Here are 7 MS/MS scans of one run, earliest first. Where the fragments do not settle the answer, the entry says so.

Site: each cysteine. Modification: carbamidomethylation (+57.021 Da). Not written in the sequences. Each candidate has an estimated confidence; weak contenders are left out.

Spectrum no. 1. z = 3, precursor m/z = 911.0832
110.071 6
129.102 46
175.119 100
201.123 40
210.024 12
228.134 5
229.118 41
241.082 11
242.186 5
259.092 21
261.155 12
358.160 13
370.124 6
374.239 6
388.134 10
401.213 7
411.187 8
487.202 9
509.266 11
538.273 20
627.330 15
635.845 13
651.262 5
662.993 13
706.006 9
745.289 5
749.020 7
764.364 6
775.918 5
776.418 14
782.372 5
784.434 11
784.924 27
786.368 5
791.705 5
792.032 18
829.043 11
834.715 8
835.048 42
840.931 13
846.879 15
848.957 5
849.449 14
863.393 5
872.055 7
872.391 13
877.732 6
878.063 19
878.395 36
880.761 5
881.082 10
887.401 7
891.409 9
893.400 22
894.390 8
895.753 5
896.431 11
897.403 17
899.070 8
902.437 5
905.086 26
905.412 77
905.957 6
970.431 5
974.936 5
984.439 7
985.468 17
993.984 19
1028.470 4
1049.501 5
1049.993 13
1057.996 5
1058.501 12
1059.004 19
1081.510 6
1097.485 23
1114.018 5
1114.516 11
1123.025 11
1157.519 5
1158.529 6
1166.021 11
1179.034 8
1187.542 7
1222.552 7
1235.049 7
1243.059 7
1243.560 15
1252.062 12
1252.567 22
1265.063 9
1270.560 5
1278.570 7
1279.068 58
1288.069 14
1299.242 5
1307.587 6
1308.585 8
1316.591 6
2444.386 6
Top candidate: VEEEEECEEGQIPRPRPQ[+0.9840]HPER, probability 98%
Mods: deamidation on Q18 | Molecular formula: C112H175N35O43S | Theoretical neutral mass: 2730.2304 Da | Cleavages seen: 14 of 21 | Order not fixed by the main ion series: C7-E8, G10-I12, P13-R14, P15-R16, P17-Q18, P20-E21
What each peak is: 175.119: y1; 401.213: y3; 538.273: y4; 764.364: y6; 509.266: y8 2+; 635.845: y10 2+; 784.924: y13 2+; 849.449: y14 2+; 993.984: y16 2+; 1058.501: y17 2+; 1123.025: y18 2+; 1187.542: y19 2+; 792.032: y19 3+; 1252.062: y20 2+; 835.048: y20 3+; 1316.591: y21 2+; 878.063: y21 3+; 229.118: b2; 358.160: b3; 487.202: b4; 745.289: b6; 984.439: b16 2+; 1097.485: b18 2+; 1166.021: b19 2+; 1279.068: b21 2+; 627.330: y10-NH3 2+; 775.918: y13-H2O 2+; 776.418: y13-NH3 2+; 840.931: y14-NH3 2+; 985.468: y16-NH3 2+; 1049.501: y17-H2O 2+; 1049.993: y17-NH3 2+; 1114.018: y18-H2O 2+; 1114.516: y18-NH3 2+; 1179.034: y19-NH3 2+; 1243.059: y20-H2O 2+; 1243.560: y20-NH3 2+; 1307.587: y21-H2O 2+; 1157.519: b19-NH3 2+; 1270.560: b21-NH3 2+; 201.123: a2; 905.086: precursor-H2O 3+; 905.412: precursor-NH3 3+; 241.082: EE-H2O internal; 259.092: EE internal; 370.124: EEE-H2O internal; 388.134: EEE internal; 110.071: imm H; 878.395: y21 3+ isotope; 1059.004: y17 2+ isotope; 1252.567: y20 2+ isotope

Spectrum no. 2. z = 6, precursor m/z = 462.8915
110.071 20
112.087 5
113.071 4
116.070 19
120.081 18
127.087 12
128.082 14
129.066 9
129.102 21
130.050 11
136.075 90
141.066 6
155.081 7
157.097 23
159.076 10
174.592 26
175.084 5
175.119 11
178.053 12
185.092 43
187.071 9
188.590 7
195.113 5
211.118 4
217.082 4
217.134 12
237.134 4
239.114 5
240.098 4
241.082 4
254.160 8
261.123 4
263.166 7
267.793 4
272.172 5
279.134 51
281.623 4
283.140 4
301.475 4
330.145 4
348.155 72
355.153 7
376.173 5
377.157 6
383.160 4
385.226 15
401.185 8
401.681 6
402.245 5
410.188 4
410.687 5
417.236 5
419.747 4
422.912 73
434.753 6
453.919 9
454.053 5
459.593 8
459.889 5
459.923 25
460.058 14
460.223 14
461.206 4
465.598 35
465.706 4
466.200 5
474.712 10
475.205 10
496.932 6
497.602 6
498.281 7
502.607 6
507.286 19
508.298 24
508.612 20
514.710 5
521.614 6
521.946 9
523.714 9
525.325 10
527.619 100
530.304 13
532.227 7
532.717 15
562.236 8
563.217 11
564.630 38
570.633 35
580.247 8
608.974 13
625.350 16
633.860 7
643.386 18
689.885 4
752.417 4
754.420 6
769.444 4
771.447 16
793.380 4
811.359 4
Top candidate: QQHGEKE[-18.0106]EDEGEQPRPFPFPRPR, probability 50%; or QQHGEKEE[-18.0106]DEGEQPRPFPFPRPR, probability 25%; or QQHGEKEED[-18.0106]EGEQPRPFPFPRPR, probability 5%
What each peak is for the first candidate: 175.119: y1; 272.172: y2; 525.325: y4; 263.166: y4 2+; 769.444: y6; 385.226: y6 2+; 507.286: y8 2+; 633.860: y10 2+; 422.912: y10 3+; 465.598: y11 3+; 508.612: y12 3+; 527.619: y13 3+; 570.633: y14 3+; 608.974: y15 3+; 580.247: b5; 410.188: b7 2+; 474.712: b8 2+; 532.227: b9 2+; 355.153: b9 3+; 254.160: y2-H2O; 508.298: y4-NH3; 752.417: y6-NH3; 625.350: y10-NH3 2+; 239.114: b2-H2O; 240.098: b2-NH3; 376.173: b3-H2O; 377.157: b3-NH3; 188.590: b3-H2O 2+; 562.236: b5-H2O; 563.217: b5-NH3; 281.623: b5-H2O 2+; 401.185: b7-H2O 2+; 401.681: b7-NH3 2+; 465.706: b8-H2O 2+; 466.200: b8-NH3 2+; 523.714: b9-NH3 2+; 459.889: precursor-H2O 6+; 460.058: precursor-NH3 6+; 159.076: GE-CO internal; 187.071: GE internal; 241.082: E[-18.0106]E internal; 498.281: PRPF internal; 110.071: imm H; 112.087: imm R-NH3; 120.081: imm F; 460.223: precursor-NH3 6+ isotope

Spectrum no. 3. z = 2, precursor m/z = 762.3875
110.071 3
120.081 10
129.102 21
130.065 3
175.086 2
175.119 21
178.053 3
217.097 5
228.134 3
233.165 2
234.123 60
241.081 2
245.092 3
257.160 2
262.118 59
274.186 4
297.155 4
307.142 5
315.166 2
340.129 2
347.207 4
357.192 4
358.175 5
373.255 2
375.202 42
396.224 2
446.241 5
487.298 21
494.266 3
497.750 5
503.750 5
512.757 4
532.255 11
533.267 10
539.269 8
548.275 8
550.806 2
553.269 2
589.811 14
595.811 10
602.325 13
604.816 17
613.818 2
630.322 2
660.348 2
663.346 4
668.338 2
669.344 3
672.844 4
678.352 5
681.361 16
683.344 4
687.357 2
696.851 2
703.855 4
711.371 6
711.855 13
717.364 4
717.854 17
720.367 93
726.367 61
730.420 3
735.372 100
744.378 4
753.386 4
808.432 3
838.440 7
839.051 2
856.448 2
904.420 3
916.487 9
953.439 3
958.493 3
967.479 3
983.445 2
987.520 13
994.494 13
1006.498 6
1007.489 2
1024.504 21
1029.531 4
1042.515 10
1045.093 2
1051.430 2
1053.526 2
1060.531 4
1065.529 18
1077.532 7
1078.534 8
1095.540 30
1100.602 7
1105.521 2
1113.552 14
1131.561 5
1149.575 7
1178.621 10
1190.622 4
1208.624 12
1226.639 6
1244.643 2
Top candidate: NFLAGEK[+162.0528]DNVVR, probability 80%
What each peak is: 175.119: y1; 274.186: y2; 373.255: y3; 487.298: y4; 602.325: y5; 1078.534: y8; 1149.575: y9; 262.118: b2; 375.202: b3; 446.241: b4; 257.160: y2-NH3; 1060.531: y8-H2O; 1131.561: y9-H2O; 1244.643: y10-H2O; 696.851: y11-NH3 2+; 245.092: b2-NH3; 357.192: b3-H2O; 358.175: b3-NH3; 234.123: a2; 347.207: a3; 753.386: precursor-H2O 2+; 120.081: imm F

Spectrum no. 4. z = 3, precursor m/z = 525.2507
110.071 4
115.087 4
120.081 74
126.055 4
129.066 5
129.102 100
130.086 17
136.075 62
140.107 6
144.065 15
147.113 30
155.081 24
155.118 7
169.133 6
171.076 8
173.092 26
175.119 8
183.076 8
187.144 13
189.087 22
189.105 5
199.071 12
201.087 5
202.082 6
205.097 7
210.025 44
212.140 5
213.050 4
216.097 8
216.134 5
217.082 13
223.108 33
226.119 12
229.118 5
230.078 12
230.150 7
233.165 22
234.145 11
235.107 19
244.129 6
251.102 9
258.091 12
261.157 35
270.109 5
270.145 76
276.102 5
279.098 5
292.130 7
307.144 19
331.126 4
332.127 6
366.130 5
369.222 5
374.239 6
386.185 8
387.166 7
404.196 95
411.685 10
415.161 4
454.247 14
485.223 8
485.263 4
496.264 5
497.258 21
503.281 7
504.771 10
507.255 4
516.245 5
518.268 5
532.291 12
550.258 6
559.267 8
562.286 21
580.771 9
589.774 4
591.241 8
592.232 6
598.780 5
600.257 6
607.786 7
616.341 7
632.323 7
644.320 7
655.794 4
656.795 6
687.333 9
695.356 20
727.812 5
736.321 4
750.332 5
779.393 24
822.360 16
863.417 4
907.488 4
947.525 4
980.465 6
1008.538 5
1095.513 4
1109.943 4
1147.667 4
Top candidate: EASYDTKFEEINK, probability 99%
Mods: none | Molecular formula: C69H104N16O26 | Theoretical neutral mass: 1572.7308 Da | Cleavages seen: 10 of 12 | Order not fixed by the main ion series: E1-A2, S3-Y4
What each peak is: 147.113: y1; 261.157: y2; 374.239: y3; 503.281: y4; 632.323: y5; 779.393: y6; 907.488: y7; 454.247: y7 2+; 1008.538: y8; 504.771: y8 2+; 562.286: y9 2+; 687.333: y11 2+; 201.087: b2; 129.102: y1-H2O; 130.086: y1-NH3; 244.129: y2-NH3; 183.076: b2-H2O; 270.109: b3-H2O; 173.092: a2; 366.130: SYD internal; 120.081: imm F; 136.075: imm Y

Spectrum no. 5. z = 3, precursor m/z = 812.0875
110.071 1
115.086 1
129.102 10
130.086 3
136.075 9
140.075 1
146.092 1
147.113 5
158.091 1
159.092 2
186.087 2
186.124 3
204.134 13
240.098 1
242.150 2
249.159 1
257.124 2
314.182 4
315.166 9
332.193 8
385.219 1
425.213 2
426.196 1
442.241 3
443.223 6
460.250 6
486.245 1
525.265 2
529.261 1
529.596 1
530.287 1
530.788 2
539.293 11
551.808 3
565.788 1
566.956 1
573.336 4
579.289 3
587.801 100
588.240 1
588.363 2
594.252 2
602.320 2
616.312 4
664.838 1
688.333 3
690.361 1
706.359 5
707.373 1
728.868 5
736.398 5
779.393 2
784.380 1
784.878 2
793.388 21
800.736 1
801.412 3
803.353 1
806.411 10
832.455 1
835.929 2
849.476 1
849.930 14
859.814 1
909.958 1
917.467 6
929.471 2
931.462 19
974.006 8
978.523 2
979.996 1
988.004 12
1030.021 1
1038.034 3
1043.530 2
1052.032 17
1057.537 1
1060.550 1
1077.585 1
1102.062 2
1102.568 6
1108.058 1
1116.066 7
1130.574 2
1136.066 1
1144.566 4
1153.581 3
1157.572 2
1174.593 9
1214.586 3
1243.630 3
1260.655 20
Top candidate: NALRRPSYTN[+0.9840]GPQEIYIQQGK, probability 85%
Mods: deamidation on N10 | Molecular formula: C106H168N32O34 | Theoretical neutral mass: 2433.2401 Da | Cleavages seen: 13 of 20 | Protein: Glycinin G1 (GY1, P04776) | Position in protein: 77-97 | Order not fixed by the main ion series: N1-A2, L3-T9
What each peak is: 147.113: y1; 204.134: y2; 332.193: y3; 460.250: y4; 573.336: y5; 736.398: y6; 849.476: y7; 978.523: y8; 602.320: y10 2+; 1260.655: y11; 186.087: b2; 530.287: b9 2+; 1174.593: b10; 587.801: b10 2+; 616.312: b11 2+; 664.838: b12 2+; 728.868: b13 2+; 793.388: b14 2+; 849.930: b15 2+; 931.462: b16 2+; 988.004: b17 2+; 1052.032: b18 2+; 1116.066: b19 2+; 1144.566: b20 2+; 129.102: y1-H2O; 130.086: y1-NH3; 186.124: y2-H2O; 314.182: y3-H2O; 315.166: y3-NH3; 442.241: y4-H2O; 443.223: y4-NH3; 832.455: y7-NH3; 1243.630: y11-NH3; 1157.572: b10-NH3; 579.289: b10-NH3 2+; 1214.586: b11-NH3; 784.380: b14-H2O 2+; 784.878: b14-NH3 2+; 1136.066: b20-NH3 2+; 158.091: a2; 806.411: precursor-NH3 3+; 242.150: IQ internal; 257.124: QQ internal; 136.075: imm Y

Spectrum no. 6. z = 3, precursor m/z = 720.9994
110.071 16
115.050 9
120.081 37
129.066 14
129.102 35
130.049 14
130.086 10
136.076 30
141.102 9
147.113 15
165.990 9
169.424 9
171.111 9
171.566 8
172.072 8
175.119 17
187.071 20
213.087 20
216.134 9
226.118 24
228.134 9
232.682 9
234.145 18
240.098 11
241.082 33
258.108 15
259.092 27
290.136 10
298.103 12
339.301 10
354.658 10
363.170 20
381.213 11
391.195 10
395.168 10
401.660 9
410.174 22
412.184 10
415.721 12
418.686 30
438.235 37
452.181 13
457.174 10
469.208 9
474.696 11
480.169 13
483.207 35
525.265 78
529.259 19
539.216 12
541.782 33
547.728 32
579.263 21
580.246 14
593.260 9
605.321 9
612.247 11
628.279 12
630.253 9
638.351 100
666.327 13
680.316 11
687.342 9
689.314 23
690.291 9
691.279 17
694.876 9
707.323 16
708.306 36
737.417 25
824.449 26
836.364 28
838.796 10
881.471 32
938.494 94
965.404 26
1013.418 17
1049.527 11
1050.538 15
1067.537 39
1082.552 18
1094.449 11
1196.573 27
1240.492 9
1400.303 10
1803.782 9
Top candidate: Q[+0.9840]GQHQQQEEEGGSVLSGFSK, probability 65%; or QGQ[+0.9840]HQQQEEEGGSVLSGFSK, probability 25%
Protein: Cupin type-1 domain-containing protein (GLYMA_13G123500, A0A0R0GMV1) | Position in protein: 215-234
What each peak is for the first candidate: 147.113: y1; 234.145: y2; 381.213: y3; 438.235: y4; 525.265: y5; 638.351: y6; 737.417: y7; 824.449: y8; 881.471: y9; 938.494: y10; 1067.537: y11; 1196.573: y12; 187.071: b2; 580.246: b5; 708.306: b6; 354.658: b6 2+; 836.364: b7; 418.686: b7 2+; 965.404: b8; 483.207: b8 2+; 1094.449: b9; 547.728: b9 2+; 612.247: b10 2+; 129.102: y1-H2O; 130.086: y1-NH3; 216.134: y2-H2O; 1049.527: y11-H2O; 298.103: b3-NH3; 690.291: b6-H2O; 691.279: b6-NH3; 410.174: b7-NH3 2+; 474.696: b8-NH3 2+; 539.216: b9-NH3 2+; 115.050: GG internal; 240.098: QE-H2O internal; 241.082: EE-H2O internal; 258.108: QE internal; 259.092: EE internal; 110.071: imm H; 120.081: imm F

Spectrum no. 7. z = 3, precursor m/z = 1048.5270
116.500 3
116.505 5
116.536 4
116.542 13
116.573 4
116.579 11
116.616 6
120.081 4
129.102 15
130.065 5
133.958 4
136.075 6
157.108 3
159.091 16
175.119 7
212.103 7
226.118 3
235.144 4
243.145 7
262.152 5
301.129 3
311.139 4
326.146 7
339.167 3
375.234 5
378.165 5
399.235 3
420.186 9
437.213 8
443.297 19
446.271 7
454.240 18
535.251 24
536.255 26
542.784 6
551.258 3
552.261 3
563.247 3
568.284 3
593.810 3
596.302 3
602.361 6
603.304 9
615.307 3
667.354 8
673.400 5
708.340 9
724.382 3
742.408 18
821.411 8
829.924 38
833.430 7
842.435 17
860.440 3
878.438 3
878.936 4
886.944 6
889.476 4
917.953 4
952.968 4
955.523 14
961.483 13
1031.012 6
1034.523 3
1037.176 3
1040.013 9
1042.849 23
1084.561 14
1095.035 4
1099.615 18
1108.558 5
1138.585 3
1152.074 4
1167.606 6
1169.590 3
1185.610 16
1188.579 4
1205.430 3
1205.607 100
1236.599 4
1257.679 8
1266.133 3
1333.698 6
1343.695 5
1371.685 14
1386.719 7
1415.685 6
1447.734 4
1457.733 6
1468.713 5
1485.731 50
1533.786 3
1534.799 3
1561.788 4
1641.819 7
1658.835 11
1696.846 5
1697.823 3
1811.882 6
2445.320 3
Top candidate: RIESEGGLIETWNPNNKPFQCAGVALSR, probability 99%
Mods: only the fixed ones | Molecular formula: C136H215N41O43S | Theoretical neutral mass: 3142.5618 Da | Cleavages seen: 21 of 27 | Protein: Glycinin G1 (GY1, P04776) | Position in protein: 44-71 | Order not fixed by the main ion series: R1-E3, S4-E5, G6-L8, G23-V24
What each peak is: 175.119: y1; 262.152: y2; 375.234: y3; 446.271: y4; 602.361: y6; 673.400: y7; 833.430: y8; 961.483: y9; 1108.558: y10; 1205.607: y11; 603.304: y11 2+; 1333.698: y12; 667.354: y12 2+; 1447.734: y13; 724.382: y13 2+; 1561.788: y14; 1658.835: y15; 829.924: y15 2+; 886.944: y16 2+; 1095.035: y19 2+; 399.235: b3; 615.307: b5; 842.435: b8; 955.523: b9; 1084.561: b10; 542.784: b10 2+; 1185.610: b11; 1371.685: b12; 1485.731: b13; 1696.846: b15; 157.108: y1-H2O; 1188.579: y11-NH3; 1641.819: y15-NH3; 821.411: y15-NH3 2+; 878.438: y16-NH3 2+; 1167.606: b11-H2O; 1468.713: b13-NH3; 1343.695: a12; 1457.733: a13; 1042.849: precursor-NH3 3+; 212.103: NP internal; 243.145: NK internal; 301.129: WN internal; 326.146: NPN internal; 454.240: PNNK internal; 120.081: imm F; 159.091: imm W; 878.936: y16-NH3 2+ isotope

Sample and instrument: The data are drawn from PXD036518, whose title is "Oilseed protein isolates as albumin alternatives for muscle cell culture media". Experimental condition: organism: Glycine max; material: soybean protein isolate; extract: alkaline extraction, acid precipitation, soluble at pH 7.2, ultrafiltration 3 kDa. Protease: trypsin. Instrument used: Orbitrap Exploris 480. Fragmentation used: HCD.